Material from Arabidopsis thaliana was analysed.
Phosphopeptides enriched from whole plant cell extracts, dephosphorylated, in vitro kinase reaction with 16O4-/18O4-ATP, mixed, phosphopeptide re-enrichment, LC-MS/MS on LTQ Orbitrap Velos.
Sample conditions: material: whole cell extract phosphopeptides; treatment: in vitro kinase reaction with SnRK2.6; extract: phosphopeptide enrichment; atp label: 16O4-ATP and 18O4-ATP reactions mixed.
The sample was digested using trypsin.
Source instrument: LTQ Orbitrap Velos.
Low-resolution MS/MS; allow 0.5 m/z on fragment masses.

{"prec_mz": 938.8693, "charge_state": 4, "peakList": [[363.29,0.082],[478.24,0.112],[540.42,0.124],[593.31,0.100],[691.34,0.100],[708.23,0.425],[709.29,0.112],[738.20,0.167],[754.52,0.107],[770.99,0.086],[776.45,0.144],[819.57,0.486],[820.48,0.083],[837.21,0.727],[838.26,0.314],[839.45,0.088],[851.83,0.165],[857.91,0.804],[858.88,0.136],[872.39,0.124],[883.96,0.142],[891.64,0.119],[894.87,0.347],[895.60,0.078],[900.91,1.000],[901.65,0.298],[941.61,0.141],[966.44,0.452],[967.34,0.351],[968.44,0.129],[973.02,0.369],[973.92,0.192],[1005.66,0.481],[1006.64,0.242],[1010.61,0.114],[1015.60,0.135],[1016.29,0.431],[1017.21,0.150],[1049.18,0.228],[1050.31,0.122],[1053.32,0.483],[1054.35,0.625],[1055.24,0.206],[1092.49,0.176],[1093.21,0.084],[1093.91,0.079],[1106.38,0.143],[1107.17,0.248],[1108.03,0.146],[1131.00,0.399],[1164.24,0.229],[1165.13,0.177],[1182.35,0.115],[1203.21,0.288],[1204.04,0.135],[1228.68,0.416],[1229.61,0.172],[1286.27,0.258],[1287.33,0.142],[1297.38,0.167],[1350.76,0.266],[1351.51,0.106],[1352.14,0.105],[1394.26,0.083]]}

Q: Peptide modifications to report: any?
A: No, there is none to report.

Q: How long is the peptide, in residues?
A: Length: 33 residues.

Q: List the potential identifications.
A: PAEVKPAEEKPESDEEDESDDEDESEEDDDSEK, almost certain, 99%

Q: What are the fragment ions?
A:
| m/z | ion |
|---|---|
| 363.29 | y3 |
| 478.24 | y4 |
| 540.42 | b10++ |
| 593.31 | y5 |
| 708.23 | y6 |
| 709.29 | y6 13C |
| 738.20 | b20+++ |
| 754.52 | b14++ |
| 776.45 | b21+++ |
| 837.21 | y7 |
| 838.26 | y7 13C |
| 857.91 | b23+++ |
| 872.39 | y15++ |
| 900.91 | b24+++ |
| 966.44 | y8 |
| 967.34 | y8 13C |
| 973.02 | b26+++ |
| 1005.66 | b18++ |
| 1049.18 | b19++ |
| 1053.32 | y9 |
| 1054.35 | b28+++ |
| 1092.49 | b29+++ |
| 1106.38 | b20++ |
| 1131.00 | b30+++ |
| 1164.24 | b21++ or y10-H2O |
| 1182.35 | y10 |
| 1228.68 | b22++ |
| 1286.27 | b23++ |
| 1297.38 | y11 |
| 1350.76 | b24++ |
| 1394.26 | b25++ |

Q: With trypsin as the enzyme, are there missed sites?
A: None were missed.

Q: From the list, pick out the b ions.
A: b10, b14, b18, b19, b20, b21, b22, b23, b24, b25, b26, b28, b29 and b30.

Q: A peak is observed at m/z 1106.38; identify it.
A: Identity of m/z 1106.38: b20++ - the first 20 residues (PAEVKPAEEKPESDEEDESD), charge 2+.